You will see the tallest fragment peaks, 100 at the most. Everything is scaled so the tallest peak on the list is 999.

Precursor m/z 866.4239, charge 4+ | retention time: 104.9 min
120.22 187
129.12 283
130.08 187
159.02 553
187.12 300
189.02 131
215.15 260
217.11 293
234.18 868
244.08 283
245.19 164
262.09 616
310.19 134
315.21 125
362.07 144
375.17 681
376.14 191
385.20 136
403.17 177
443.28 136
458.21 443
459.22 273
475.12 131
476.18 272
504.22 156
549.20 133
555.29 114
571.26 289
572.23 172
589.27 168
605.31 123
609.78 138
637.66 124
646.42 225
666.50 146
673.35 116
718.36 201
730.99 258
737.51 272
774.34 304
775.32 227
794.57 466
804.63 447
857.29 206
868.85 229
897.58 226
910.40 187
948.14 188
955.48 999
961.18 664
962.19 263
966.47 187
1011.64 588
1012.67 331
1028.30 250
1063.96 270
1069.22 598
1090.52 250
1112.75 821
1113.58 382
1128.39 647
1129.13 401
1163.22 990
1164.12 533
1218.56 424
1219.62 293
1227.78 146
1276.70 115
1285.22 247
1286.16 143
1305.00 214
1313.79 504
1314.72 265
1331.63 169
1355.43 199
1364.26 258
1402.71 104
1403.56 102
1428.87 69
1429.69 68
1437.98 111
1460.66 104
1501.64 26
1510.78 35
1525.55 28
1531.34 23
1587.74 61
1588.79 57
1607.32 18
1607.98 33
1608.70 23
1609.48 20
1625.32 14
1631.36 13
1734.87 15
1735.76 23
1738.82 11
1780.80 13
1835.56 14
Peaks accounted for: 1735.76 y15, 868.85 y15^2, 961.18 y16^2 +W, 1011.64 y17^2 +T, 1069.22 y18^2 +D, 1112.75 y19^2 +S, 1163.22 y20^2 +T, 1285.22 y22^2 +NE, 857.29 y22^3, 1313.79 y23^2 +G, 1364.26 y24^2 +T, 1437.98 y25^2 +F, 262.09 b2 +NF, 375.17 b3 +I, 589.27 b5 +TL, 1428.87 y25-H2O^2, 244.08 b2-H2O, 571.26 b5-H2O, 718.36 b6-H2O, 234.18 a2, 458.21 b4-H2O or y4-H2O, 476.18 y4 or b4, 120.22 Imm-F, 159.02 Imm-W, 376.14 b3 iso1
Match: NFITLFTGNETSDTWFNAAIAMNKPW[+15.9949]SEKL
Match confidence: 65%
Close rivals: NFITLFTGNETSDTWFNAAIAM[+15.9949]NKPWSEKL (30%)
The doubt is over which residue is modified.
Observed mass: 3461.666 Da

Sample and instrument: Proteolysis was carried out with trypsin. Mass spectrometer: Orbitrap Fusion. Fragmentation method: HCD. Expect fragment mass errors of up to 0.5 m/z.